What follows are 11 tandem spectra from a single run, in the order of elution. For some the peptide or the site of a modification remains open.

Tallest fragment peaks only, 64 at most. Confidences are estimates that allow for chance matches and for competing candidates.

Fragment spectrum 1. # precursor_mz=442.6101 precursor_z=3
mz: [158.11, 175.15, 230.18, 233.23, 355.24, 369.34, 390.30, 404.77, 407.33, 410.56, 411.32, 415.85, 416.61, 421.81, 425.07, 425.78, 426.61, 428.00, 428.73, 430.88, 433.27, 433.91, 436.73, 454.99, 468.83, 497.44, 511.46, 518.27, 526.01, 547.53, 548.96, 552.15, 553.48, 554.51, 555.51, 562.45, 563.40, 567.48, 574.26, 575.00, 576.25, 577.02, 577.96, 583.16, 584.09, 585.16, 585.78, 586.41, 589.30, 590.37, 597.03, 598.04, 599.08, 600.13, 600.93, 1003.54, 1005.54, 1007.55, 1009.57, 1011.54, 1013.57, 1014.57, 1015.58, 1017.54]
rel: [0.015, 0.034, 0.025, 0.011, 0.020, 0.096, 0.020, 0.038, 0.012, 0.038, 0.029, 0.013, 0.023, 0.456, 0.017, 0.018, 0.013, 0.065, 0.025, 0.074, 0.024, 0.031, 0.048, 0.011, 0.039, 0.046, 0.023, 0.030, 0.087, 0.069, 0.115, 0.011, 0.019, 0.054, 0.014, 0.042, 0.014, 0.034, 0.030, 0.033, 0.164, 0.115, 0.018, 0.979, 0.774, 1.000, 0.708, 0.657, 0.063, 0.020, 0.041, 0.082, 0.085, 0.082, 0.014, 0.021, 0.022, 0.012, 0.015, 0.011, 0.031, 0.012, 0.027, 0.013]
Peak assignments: y(1)+ at 175.15, y(6)+ at 518.27, y(7)+ at 589.30, b(1)++ at 369.34, b(2)++ at 404.77, b(3)++ at 433.27, b(4)++ at 468.83, b(5)++ at 497.44, b(6)++ at 526.01, b(7)++ at 576.25, prec-H2O+++ at 436.73, y(7)+ M+1 at 590.37
Hits:
#1 (tmtpro)-K(tmtpro)AGAGGTR: fairly confident
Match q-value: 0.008
Measured neutral mass: 1324.808 Da

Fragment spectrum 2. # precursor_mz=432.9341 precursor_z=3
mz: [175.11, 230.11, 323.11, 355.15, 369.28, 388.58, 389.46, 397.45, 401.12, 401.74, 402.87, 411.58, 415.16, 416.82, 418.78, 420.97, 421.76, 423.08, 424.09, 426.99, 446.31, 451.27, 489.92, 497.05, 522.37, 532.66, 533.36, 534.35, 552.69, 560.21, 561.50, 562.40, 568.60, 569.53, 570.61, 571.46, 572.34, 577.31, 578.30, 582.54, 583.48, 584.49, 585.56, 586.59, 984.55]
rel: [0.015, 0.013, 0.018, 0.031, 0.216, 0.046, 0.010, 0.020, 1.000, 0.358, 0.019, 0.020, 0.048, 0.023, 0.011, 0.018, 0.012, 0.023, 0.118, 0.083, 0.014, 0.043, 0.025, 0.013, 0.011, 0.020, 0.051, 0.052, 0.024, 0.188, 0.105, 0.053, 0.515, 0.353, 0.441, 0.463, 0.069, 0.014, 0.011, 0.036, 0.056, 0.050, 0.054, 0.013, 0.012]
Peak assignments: none made
Hits: unidentified
Measured neutral mass: 1295.780 Da

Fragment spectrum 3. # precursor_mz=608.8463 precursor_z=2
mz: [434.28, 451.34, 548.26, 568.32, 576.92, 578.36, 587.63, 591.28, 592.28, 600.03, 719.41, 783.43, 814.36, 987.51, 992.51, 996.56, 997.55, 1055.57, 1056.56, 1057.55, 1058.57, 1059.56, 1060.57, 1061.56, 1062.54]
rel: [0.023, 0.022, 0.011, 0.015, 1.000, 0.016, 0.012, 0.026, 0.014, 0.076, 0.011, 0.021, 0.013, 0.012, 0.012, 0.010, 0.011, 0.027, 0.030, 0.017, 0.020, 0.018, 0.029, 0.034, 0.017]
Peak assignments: none made
Hits: no peptide assigned
Measured neutral mass: 1215.678 Da

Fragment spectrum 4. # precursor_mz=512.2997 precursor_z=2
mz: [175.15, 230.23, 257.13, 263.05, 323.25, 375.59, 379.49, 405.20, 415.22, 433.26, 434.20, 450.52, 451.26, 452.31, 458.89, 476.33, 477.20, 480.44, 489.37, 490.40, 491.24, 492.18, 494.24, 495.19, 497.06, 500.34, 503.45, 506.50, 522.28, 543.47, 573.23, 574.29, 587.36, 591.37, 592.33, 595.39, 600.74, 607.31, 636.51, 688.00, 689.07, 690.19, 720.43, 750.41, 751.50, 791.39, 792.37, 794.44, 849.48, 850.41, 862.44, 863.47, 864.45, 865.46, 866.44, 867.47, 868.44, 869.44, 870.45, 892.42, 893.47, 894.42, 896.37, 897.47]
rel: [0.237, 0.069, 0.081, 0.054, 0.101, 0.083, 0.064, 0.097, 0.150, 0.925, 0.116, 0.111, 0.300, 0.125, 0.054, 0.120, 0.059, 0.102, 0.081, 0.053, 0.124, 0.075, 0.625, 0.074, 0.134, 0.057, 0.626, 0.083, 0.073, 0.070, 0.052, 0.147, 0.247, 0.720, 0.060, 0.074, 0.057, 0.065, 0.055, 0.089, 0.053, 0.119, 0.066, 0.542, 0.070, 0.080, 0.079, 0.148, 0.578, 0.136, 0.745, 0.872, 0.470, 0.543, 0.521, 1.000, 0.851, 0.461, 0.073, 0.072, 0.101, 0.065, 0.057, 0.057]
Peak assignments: none made
Hits: unassigned
Measured neutral mass: 1022.585 Da

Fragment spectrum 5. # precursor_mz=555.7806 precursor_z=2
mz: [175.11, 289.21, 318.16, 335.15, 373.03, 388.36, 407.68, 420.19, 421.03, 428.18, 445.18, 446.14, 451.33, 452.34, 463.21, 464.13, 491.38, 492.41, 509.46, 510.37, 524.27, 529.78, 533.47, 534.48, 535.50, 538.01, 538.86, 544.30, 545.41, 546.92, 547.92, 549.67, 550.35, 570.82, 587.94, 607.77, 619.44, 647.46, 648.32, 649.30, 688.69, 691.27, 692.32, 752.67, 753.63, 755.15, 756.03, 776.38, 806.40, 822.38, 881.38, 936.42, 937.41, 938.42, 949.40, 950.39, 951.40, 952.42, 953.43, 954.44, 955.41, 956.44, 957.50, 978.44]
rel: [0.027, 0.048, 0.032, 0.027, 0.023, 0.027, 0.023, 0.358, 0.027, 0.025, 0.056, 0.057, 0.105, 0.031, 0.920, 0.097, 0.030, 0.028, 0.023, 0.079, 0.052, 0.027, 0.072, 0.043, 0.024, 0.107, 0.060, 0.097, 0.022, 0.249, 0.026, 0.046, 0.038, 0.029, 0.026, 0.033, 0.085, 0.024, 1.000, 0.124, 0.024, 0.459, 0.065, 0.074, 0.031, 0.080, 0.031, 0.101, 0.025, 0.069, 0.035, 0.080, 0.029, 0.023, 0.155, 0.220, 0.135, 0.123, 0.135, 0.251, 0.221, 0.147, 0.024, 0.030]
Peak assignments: y(1)+ at 175.11, y(2)+ at 335.15, y(3)+ at 464.13, y(5)+ at 648.32, b(2)+ at 463.21, b(3)+ at 550.35, b(4)+ at 647.46, b(5)+ at 776.38, b(6)+ at 936.42, y(2)-NH3+ at 318.16, y(3)-H2O+ at 446.14, b(2)-H2O+ at 445.18, prec-H2O++ at 546.92, y(5)+ M+1 at 649.30, b(6)+ M+1 at 937.41
Hits:
#1 (tmtpro)-ASSPEC(cam)R: tentative
Measured neutral mass: 1109.547 Da

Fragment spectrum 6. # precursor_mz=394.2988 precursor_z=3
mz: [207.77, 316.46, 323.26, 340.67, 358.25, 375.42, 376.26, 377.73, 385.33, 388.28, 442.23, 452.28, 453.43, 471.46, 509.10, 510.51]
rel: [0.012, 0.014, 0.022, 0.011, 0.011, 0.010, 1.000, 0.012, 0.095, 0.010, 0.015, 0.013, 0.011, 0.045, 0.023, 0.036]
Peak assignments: none made
Hits: not identified
Measured neutral mass: 1179.875 Da

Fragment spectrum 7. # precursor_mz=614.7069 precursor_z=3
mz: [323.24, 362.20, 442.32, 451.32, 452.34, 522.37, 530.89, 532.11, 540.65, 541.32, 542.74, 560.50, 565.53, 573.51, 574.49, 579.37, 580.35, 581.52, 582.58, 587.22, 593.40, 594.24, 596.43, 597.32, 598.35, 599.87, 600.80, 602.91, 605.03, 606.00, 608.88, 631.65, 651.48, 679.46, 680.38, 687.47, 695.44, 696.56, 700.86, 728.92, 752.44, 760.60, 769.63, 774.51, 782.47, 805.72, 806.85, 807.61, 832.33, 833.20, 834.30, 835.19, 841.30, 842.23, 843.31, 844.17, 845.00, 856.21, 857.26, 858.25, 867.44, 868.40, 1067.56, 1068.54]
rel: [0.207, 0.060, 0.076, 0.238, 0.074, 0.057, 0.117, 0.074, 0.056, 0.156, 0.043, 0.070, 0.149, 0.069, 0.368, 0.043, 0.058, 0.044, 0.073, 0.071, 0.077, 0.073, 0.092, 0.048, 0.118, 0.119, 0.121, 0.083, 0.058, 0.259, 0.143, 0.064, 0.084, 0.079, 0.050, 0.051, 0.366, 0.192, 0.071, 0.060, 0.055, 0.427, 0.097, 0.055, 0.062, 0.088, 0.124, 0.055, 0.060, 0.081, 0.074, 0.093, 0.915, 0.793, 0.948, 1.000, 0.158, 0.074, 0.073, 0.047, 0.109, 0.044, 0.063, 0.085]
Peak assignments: none made
Hits: not identified
Measured neutral mass: 1841.099 Da

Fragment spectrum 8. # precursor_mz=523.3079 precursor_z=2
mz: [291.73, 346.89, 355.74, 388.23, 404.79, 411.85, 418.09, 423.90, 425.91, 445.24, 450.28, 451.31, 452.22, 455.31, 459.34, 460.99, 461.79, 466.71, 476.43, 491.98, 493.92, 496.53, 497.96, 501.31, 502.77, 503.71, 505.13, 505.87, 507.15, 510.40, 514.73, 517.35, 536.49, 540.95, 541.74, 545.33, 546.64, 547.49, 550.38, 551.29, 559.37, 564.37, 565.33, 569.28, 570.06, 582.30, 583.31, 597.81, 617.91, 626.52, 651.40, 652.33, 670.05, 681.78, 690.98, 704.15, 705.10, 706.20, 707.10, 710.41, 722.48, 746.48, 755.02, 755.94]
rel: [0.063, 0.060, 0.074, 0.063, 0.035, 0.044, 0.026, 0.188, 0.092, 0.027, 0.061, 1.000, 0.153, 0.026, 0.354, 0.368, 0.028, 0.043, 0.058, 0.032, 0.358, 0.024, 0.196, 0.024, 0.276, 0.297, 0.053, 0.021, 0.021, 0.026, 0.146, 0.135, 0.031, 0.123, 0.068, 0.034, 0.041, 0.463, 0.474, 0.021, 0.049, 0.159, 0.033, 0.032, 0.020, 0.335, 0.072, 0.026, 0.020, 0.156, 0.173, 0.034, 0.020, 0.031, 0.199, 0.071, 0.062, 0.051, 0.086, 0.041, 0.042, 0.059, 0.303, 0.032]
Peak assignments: none made
Hits: not identified
Measured neutral mass: 1044.601 Da

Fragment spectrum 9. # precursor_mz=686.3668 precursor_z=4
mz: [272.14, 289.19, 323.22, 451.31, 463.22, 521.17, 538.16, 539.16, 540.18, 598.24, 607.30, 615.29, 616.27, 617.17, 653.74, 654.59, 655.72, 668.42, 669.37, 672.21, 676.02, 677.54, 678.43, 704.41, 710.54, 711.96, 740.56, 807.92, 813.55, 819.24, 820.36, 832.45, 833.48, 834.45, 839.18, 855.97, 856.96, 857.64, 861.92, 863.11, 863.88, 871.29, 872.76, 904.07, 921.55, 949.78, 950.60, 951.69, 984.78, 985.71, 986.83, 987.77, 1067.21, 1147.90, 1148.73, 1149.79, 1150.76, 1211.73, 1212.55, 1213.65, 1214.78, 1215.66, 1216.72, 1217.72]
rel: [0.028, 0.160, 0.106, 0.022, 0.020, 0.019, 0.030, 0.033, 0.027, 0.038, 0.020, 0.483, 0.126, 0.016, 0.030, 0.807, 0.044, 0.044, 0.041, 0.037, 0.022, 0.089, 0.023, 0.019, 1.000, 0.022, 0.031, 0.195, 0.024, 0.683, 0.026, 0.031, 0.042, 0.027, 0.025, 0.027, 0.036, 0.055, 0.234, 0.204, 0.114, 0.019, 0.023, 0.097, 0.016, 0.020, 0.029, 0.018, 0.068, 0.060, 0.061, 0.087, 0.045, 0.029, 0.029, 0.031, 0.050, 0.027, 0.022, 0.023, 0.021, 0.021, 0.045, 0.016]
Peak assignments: none made
Hits: not identified
Measured neutral mass: 2741.438 Da

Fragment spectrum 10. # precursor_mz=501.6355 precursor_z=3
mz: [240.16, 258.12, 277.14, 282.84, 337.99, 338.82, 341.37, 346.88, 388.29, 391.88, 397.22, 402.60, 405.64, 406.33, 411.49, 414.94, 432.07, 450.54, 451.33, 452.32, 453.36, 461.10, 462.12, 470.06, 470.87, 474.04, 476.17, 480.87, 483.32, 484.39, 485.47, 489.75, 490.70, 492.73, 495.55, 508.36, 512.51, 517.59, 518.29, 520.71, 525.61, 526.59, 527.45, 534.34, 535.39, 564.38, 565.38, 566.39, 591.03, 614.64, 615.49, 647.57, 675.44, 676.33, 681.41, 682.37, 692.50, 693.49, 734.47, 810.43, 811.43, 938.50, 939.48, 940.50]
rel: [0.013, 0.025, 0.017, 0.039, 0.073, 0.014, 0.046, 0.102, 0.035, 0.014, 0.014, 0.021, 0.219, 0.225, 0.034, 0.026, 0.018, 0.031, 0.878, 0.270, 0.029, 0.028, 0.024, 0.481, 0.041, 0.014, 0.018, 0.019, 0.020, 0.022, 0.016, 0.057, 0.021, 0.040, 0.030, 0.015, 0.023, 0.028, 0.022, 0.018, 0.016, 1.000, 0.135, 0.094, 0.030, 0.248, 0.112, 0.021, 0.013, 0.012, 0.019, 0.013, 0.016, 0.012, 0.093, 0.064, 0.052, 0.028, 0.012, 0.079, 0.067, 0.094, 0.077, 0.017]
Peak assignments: y(1)+ at 451.33, y(2)+ at 564.38, y(2)++ at 282.84, y(3)+ at 692.50, y(3)++ at 346.88, y(4)++ at 411.49, b(1)+ at 406.33, b(2)+ at 534.34, b(3)+ at 681.41, b(4)+ at 810.43, b(4)++ at 405.64, b(5)+ at 938.50, b(5)++ at 470.06, b(6)++ at 526.59, y(1)+ M+1 at 452.32, b(2)+ M+1 at 535.39, y(2)+ M+1 at 565.38, y(3)+ M+1 at 693.49
Hits:
#1 (tmtpro)-TQFEQLK(tmtpro) isolated at M+1: leaning
#2 (tmtpro)-MVFEQIK(tmtpro): doubtful
Measured neutral mass: 1501.885 Da (M+1 peak)

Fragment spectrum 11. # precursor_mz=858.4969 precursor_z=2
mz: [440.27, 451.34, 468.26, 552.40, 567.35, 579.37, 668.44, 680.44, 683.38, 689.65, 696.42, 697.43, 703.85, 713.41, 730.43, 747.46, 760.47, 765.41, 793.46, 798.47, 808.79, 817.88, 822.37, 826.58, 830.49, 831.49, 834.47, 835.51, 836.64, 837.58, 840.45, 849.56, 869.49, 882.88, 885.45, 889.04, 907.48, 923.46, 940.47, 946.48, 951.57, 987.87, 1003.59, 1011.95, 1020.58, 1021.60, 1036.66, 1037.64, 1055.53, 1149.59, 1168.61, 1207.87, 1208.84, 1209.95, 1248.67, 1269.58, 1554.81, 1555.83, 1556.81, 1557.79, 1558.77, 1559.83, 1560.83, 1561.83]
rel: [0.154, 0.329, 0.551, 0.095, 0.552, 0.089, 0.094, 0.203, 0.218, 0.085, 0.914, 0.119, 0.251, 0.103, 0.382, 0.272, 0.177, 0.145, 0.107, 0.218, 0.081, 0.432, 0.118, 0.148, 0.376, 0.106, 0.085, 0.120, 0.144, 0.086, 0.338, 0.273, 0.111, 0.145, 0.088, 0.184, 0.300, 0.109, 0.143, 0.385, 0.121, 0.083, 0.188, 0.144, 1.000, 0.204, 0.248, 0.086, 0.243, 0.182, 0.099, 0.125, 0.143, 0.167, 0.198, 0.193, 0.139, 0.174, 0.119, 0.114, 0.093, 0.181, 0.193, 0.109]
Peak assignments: none made
Hits: unidentified
Measured neutral mass: 1714.979 Da

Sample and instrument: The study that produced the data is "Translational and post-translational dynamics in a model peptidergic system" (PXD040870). Origin (species): Rattus norvegicus. Proteome and phosphoproteome of rat supraoptic nucleus (neuronal cell bodies) and neurointermediate lobe (axonal terminals) were compared between control rats and rats water-deprived for 48 hours. Samples were TMTpro 16-plex labelled, pooled and fractionated by high pH reversed-phase chromatography before LC-MS/MS. Recorded for this sample: strain: Sprague Dawley; material: supraoptic nucleus (neuronal cell bodies); group: treatments mixed within TMT plex: control and 48 h water deprivation; fraction: 12. Digestion of the proteins employed trypsin. How were the spectra acquired? On Orbitrap Fusion Lumos, using CID. Fragment masses are of low resolution, good to about 0.5 m/z.